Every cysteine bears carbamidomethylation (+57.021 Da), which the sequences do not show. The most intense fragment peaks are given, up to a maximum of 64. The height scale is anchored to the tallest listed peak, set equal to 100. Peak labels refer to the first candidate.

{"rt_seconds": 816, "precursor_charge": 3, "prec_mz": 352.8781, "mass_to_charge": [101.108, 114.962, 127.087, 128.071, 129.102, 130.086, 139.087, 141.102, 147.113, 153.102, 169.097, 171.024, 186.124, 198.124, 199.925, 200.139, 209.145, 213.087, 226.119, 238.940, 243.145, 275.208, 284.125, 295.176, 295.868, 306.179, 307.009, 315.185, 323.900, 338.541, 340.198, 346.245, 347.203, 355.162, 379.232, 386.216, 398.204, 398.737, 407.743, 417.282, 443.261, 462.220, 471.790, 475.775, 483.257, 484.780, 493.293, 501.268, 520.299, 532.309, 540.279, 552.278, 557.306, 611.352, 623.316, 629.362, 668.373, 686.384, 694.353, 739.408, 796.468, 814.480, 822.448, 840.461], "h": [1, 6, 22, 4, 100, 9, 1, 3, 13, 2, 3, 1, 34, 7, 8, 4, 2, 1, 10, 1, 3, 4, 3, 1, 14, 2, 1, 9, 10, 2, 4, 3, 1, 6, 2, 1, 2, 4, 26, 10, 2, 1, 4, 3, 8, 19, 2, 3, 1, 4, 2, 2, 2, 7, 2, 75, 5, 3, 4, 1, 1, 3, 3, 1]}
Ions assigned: [(147.113, "y1+ +K"), (275.208, "y2+ +K"), (346.245, "y3+ +A"), (417.282, "y4+ +A"), (209.145, "y4++"), (532.309, "y5+ +D"), (629.362, "y6+ +P"), (315.185, "y6++"), (379.232, "y7++ +K"), (814.480, "y8+ +G"), (407.743, "y8++"), (471.790, "y9++ +K"), (243.145, "b2+ +(carb)-AK"), (129.102, "y1-H2O+"), (130.086, "y1-NH3+"), (611.352, "y6-H2O+"), (306.179, "y6-H2O++"), (796.468, "y8-H2O+"), (398.737, "y8-H2O++"), (226.119, "b2-NH3+"), (623.316, "b6-NH3+"), (694.353, "b7-NH3+"), (347.203, "prec-NH3+++"), (284.125, "int(PDA)"), (355.162, "int(PDAA)"), (398.204, "int(GKPD)"), (483.257, "int(PDAAK)"), (101.108, "Imm-K")]
Suggested sequence: (carb)-AKGKPDAAKK
Probability correct: 99%
Other possibilities: none close
Mods: carbamylation on the N-terminus
Precursor error: +3.5 ppm
Explained intensity: 63%
Cleavages seen: 9 of 9
Source protein: High mobility group protein B1 (HMGB1, P09429)
Location: 164-173
Species: Homo sapiens
Neutral mass: 1055.612 Da
Residues whose order the peaks leave open: none

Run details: Species of origin: Homo sapiens. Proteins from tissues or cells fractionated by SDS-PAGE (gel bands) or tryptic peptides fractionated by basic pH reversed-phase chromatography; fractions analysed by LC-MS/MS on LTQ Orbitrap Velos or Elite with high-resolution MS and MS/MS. Sample conditions: clinical group: histologically normal; time: adult; material: CD4+ T cells; extract: SDS-PAGE gel protein fractionation; method: gel fractionation, LTQ Orbitrap Velos; fraction: 15. Digestion of the proteins employed trypsin. Fragmented by HCD.